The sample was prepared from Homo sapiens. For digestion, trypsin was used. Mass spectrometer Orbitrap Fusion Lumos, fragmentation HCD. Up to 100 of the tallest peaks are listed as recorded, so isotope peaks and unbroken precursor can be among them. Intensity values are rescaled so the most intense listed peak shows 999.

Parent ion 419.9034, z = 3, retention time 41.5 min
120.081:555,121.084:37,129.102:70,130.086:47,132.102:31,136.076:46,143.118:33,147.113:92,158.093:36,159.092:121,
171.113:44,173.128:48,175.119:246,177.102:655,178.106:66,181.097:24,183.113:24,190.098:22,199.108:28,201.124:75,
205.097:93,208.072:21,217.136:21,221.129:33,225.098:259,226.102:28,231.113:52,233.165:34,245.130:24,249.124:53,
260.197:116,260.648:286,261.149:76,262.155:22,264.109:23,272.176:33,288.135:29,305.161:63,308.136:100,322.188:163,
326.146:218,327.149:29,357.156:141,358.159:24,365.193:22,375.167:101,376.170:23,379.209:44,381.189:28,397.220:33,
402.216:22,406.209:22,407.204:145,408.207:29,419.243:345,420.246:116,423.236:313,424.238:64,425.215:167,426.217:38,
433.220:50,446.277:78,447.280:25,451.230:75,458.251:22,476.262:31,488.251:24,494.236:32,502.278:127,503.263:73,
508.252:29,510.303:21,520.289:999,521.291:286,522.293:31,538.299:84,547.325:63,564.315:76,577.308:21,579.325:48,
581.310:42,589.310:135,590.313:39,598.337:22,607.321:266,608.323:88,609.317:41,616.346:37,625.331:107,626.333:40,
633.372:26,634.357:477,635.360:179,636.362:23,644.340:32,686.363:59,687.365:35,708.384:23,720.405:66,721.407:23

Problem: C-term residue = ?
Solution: Arginine, i.e. R.

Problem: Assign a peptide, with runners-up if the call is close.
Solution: SHTVISLPTFR, high

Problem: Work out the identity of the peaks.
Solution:
| m/z | ion |
|---|---|
| 120.081 | immonium F |
| 121.084 | immonium F M+1 |
| 158.093 | y1-NH3 |
| 171.113 | int PT-CO |
| 173.128 | int TV-CO |
| 175.119 | y1 |
| 181.097 | int PT-H2O |
| 183.113 | int TV-H2O |
| 199.108 | int PT |
| 201.124 | int TV |
| 221.129 | int TF-CO |
| 225.098 | b2 |
| 226.102 | b2 M+1 |
| 231.113 | int TF-H2O |
| 249.124 | int TF |
| 260.648 | y4^2 |
| 261.149 | y4^2 M+1 |
| 305.161 | y2-NH3 |
| 308.136 | b3-H2O |
| 322.188 | y2 |
| 326.146 | b3 |
| 327.149 | b3 M+1 |
| 397.220 | a4 |
| 406.209 | y3-NH3 |
| 407.204 | b4-H2O |
| 408.207 | b4-H2O M+1 |
| 423.236 | y3 |
| 424.238 | y3 M+1 |
| 425.215 | b4 |
| 426.217 | b4 M+1 |
| 502.278 | y4-H2O |
| 503.263 | y4-NH3 |
| 510.303 | a5 |
| 520.289 | y4 |
| 521.291 | y4 M+1 |
| 522.293 | y4 M+2 |
| 538.299 | b5 |
| 607.321 | b6-H2O |
| 608.323 | b6-H2O M+1 |
| 616.346 | y5-NH3 |
| 625.331 | b6 |
| 626.333 | b6 M+1 |
| 633.372 | y5 |
| 720.405 | y6 |
| 721.407 | y6 M+1 |

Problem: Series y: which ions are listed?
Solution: y1, y2, y3, y4, y5 and y6.